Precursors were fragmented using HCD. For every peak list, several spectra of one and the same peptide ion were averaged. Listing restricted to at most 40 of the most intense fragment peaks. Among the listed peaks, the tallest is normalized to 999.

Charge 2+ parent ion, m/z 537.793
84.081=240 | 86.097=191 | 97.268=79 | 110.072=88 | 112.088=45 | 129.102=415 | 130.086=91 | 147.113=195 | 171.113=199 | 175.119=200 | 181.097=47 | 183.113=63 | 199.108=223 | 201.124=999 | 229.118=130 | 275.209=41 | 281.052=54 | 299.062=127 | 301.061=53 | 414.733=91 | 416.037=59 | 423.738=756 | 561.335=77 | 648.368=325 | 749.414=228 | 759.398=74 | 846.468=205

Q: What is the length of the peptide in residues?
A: 11 amino acid residues.

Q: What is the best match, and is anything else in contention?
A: DLPTSGSAAKK (secure)

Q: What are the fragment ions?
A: 201.124 -> a2, 423.738 -> y9++, 129.102 -> y1-H2O, 648.368 -> y7, 84.081 -> imm K-NH3, 749.414 -> y8, 199.108 -> internal PT, 846.468 -> y9, 171.113 -> internal PT-CO, 147.113 -> y1, 86.097 -> imm L/I, 229.118 -> b2, 414.733 -> y9-H2O++, 130.086 -> y1-NH3, 561.335 -> y6, 181.097 -> internal PT-H2O, 275.209 -> y2

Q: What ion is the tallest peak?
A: The peak at m/z 201.124 comes from a2, that is, the first 2 residues (DL), charge 1+, minus CO.